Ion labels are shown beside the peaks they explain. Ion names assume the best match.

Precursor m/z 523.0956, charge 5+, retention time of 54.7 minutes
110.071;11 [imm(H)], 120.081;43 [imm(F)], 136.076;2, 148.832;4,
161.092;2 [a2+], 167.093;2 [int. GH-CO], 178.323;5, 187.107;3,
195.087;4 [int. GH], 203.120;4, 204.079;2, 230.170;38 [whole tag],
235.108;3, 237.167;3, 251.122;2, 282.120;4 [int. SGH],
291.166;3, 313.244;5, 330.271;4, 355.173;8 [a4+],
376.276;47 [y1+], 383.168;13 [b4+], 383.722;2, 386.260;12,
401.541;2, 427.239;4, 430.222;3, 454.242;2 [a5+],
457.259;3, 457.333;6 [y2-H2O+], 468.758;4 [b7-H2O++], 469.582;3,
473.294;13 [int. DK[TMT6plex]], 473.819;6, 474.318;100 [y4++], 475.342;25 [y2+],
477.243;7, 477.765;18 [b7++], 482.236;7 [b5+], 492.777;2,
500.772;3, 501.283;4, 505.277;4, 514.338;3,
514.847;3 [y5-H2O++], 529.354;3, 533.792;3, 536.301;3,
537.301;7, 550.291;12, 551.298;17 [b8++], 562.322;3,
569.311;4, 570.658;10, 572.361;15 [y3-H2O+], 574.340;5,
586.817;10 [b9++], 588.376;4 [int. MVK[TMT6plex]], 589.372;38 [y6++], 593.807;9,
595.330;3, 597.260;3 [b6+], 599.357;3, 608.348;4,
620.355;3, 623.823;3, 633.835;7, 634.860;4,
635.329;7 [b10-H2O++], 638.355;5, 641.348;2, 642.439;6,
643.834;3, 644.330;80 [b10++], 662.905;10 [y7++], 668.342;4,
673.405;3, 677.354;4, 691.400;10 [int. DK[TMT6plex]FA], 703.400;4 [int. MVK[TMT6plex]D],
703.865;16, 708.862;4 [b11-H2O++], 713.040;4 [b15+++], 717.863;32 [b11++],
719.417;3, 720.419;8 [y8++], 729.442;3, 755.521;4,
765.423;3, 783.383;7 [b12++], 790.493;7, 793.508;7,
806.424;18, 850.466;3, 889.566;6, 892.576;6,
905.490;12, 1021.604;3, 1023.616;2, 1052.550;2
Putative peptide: TSGHVDK[TMT6plex]FADFMVK[TMT6plex]DVK[TMT6plex]
Estimated confidence: 99%
Other contenders: n/a
Modifications: a TMT 6/10/11-plex tag on K7, a TMT 6/10/11-plex tag on K14 and a TMT 6/10/11-plex tag on K17; Monoisotopic mass: 2610.4448 Da; Precursor mass error: -1.2 ppm; Explained intensity: 66%; Backbone bonds with an ion: 12 of 16; Taxon: Homo sapiens; Neutral mass: 2610.442 Da

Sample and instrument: The analysed material came from Homo sapiens. Sample details: material: cultured cells. The digest was prepared with trypsin. Acquired on Orbitrap Fusion Lumos with HCD.